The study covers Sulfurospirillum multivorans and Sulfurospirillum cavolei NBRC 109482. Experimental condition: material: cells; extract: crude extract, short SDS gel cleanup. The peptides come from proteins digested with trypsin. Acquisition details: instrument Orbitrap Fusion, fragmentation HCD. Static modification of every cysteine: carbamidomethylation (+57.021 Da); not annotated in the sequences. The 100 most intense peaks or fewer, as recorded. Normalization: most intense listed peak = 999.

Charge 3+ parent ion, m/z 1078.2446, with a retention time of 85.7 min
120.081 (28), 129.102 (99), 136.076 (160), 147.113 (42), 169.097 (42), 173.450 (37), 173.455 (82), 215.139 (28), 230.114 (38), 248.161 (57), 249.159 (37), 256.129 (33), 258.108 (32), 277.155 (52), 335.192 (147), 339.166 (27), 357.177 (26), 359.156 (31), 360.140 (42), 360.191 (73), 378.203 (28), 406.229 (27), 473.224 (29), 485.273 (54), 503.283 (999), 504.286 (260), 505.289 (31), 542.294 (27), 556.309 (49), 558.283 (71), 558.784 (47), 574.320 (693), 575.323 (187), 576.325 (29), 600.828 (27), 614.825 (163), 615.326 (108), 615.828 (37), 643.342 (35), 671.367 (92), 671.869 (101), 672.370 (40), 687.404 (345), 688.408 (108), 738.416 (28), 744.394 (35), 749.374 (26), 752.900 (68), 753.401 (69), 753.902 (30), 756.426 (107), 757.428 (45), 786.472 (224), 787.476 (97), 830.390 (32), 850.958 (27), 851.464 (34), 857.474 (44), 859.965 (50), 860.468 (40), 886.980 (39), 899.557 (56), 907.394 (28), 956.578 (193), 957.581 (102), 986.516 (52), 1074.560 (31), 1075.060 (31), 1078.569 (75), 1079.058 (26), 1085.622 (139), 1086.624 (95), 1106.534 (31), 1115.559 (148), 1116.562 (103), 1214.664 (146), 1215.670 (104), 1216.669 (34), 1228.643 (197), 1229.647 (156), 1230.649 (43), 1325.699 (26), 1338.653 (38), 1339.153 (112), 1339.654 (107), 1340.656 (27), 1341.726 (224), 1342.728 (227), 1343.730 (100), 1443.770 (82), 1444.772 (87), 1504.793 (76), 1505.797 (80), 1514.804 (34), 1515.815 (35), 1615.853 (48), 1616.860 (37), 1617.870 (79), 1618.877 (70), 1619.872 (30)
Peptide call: KVENATITEEIIYITATQEEGLVIAPASTK (prob. 99%)
PTMs: none
Elemental formula: C143H238N34O50
Error: -0.2 ppm
Bond coverage: 25 of 29
Protein: DNA-directed RNA polymerase subunit beta (rpoB, A0AA86AJL6)
Peak identities:
y1-H2O	129.102
imm(Y)	136.076
y1	147.113
internal AP	169.097
internal TI	215.139
internal TQ	230.114
y2	248.161
internal IY-CO	249.159
internal PAS	256.129
internal QE	258.108
internal IY	277.155
y3	335.192
internal PAST	357.177
internal TQE	359.156
internal TEE	360.140
internal YIT-H2O	360.191
internal YIT	378.203
y4	406.229
internal ITEE	473.224
y5-H2O	485.273
y5	503.283
y5 13C	504.286
y5 13C2	505.289
b5	542.294
y6-H2O	556.309
b10^2	558.283
b10^2 13C	558.784
y6	574.320
y6 13C	575.323
y6 13C2	576.325
b11^2	614.825
b11^2 13C	615.326
b11^2 13C2	615.828
b6	643.342
b12^2	671.367
y13^2	671.869
y13^2 13C	672.370
y7	687.404
y7 13C	688.408
b7-H2O	738.416
b13^2	752.900
b13^2 13C	753.401
b13^2 13C2	753.902
b7	756.426
b7 13C	757.428
y8	786.472
y8 13C	787.476
b15-H2O^2	850.958
b15-H2O^2 13C	851.464
b8	857.474
b15^2	859.965
b15^2 13C	860.468
y9	899.557
y10	956.578
y10 13C	957.581
b9	986.516
b19^2	1074.560
b19^2 13C	1075.060
y11	1085.622
y11 13C	1086.624
b10	1115.559
b10 13C	1116.562
y12	1214.664
y12 13C	1215.670
y12 13C2	1216.669
b11	1228.643
b11 13C	1229.647
b11 13C2	1230.649
y13-NH3	1325.699
b12	1341.726
y13	1342.728
y13 13C	1343.730
y14	1443.770
y14 13C	1444.772
b13	1504.793
b13 13C	1505.797
y15	1514.804
y15 13C	1515.815
y16	1615.853
precursor^2	1616.860
b14	1617.870
b14 13C	1618.877
b14 13C2	1619.872